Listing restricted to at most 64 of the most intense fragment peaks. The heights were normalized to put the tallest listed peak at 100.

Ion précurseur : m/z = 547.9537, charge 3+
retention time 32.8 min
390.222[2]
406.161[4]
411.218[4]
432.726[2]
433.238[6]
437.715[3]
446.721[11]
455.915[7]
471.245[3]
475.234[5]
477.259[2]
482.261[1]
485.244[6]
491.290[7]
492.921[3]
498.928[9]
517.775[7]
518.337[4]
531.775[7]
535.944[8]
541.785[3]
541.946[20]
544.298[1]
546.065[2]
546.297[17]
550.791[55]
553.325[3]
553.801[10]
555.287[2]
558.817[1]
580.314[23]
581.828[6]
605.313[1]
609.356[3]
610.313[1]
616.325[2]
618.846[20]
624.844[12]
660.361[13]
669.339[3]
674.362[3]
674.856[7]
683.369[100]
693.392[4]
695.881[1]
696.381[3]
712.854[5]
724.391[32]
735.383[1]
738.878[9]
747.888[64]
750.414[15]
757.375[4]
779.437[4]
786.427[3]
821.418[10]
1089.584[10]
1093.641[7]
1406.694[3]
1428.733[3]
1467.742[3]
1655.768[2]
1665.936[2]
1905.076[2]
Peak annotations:
- b3, 406.161
- y4, 433.238
- b7-H2O(2+), 437.715
- b7(2+), 446.721
- y12(3+), 455.915
- b8(2+), 475.234
- y13(3+), 498.928
- b9(2+), 531.775
- parent-H2O(3+), 541.946
- y10(2+), 553.325
- y5, 580.314
- b10(2+), 605.313
- y11(2+), 618.846
- b11(2+), 669.339
- y12-H2O(2+), 674.362
- y12-NH3(2+), 674.856
- y12(2+), 683.369
- y6, 693.392
- b12(2+), 712.854
- y13-H2O(2+), 738.878
- y13(2+), 747.888
- y7, 750.414
- b12-H2O, 1406.694
Interpretation: FEEMRKAGIFQSAK
Assignment confidence: firm
Mods: none
Elemental formula: C73H116N20O21S
Matched intensity: 55%
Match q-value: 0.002
Protein match: Annexin (Annexin A4, A0A5N4D6Z5)
Position in protein: 347-360
Species: Camelus dromedarius
Neutral mass: 1640.839 Da
Order not shown by the fragments: R5-A7, A13-K14

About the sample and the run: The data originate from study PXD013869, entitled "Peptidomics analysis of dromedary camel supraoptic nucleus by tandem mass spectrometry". The sample was obtained from Camelus dromedarius. The sample: run type: fraction series; material: supraoptic nucleus; setting: winter; extract: aqueous 2,5-dihydroxybenzoic acid extract, C18 HPLC fraction. No protease digestion was performed before the peptides were measured. MS instrument: impact HD.